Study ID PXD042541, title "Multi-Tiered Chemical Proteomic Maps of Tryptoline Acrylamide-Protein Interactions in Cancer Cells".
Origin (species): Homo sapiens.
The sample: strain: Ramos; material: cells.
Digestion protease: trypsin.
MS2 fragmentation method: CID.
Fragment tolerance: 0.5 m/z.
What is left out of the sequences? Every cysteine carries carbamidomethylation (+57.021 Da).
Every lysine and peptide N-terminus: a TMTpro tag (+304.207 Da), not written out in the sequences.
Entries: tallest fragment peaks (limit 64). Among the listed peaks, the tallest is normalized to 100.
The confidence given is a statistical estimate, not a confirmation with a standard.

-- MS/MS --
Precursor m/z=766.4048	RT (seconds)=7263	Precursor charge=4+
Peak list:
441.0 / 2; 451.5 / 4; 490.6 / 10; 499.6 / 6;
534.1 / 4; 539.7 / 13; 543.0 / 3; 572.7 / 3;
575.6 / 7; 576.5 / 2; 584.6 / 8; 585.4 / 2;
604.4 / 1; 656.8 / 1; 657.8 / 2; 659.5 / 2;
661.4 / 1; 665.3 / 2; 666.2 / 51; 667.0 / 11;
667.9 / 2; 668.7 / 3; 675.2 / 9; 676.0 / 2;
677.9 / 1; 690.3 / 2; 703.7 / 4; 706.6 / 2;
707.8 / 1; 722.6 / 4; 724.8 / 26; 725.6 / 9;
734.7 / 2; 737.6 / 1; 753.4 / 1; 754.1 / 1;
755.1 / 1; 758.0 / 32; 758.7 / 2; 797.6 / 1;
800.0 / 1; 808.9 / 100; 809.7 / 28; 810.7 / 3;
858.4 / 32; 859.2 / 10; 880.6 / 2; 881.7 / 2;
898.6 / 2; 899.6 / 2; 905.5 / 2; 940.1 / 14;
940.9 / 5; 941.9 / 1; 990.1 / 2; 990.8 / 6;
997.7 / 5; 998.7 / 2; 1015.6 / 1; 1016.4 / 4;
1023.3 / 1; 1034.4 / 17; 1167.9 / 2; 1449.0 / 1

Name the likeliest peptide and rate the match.
TFDETVSTYVPLAQQVEDFHK 99%

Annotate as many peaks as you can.
y1 451.5
y5++ 490.6
y9++ 703.7
y11++ 808.9
y12++ 858.4
y12+++ 572.7
y16+++ 722.6
b6 997.7
b9++ 675.2
b10++ 724.8
y6++ or y11+++ 539.7
b6 13C 998.7

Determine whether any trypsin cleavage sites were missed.
Zero.